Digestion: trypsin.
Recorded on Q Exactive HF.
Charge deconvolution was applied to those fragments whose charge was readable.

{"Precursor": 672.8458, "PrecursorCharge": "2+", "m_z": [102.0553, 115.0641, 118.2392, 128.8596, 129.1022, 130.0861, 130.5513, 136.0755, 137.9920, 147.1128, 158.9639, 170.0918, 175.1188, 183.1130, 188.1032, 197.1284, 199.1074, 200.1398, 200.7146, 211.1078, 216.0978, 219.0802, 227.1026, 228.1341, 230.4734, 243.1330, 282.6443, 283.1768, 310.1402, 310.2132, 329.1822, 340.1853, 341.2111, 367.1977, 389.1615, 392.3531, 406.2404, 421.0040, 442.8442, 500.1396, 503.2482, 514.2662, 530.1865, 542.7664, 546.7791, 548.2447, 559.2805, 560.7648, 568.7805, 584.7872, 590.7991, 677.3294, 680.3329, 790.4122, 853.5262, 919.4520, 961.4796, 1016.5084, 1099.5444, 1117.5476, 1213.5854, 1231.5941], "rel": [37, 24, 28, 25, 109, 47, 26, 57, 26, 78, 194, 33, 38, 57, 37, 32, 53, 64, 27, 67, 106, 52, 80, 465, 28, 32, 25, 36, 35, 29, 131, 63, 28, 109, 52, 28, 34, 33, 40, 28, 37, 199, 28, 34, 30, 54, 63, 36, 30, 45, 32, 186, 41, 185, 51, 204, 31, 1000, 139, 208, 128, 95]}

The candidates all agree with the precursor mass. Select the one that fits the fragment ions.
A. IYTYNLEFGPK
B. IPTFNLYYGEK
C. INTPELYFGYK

INTPELYFGYK, labeled C.

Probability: 0.99
Peaks accounted for: 102.0553 (imm. E) | 129.1022 (y1-H2O) | 130.0861 (y1-NH3) | 136.0755 (imm. Y) | 147.1128 (y1) | 188.1032 (NT-CO internal) | 199.1074 (TP internal) | 200.1398 (a2) | 211.1078 (b2-NH3) | 216.0978 (NT internal) | 227.1026 (PE internal) | 228.1341 (b2) | 243.1330 (EL internal) | 329.1822 (b3) | 340.1853 (PEL internal) | 367.1977 (y3) | 503.2482 (PELY internal) | 514.2662 (y4) | 559.2805 (y9^2) | 677.3294 (y5) | 790.4122 (y6) | 919.4520 (y7) | 1016.5084 (y8) | 1099.5444 (y9-H2O) | 1117.5476 (y9) | 1213.5854 (y10-H2O) | 1231.5941 (y10)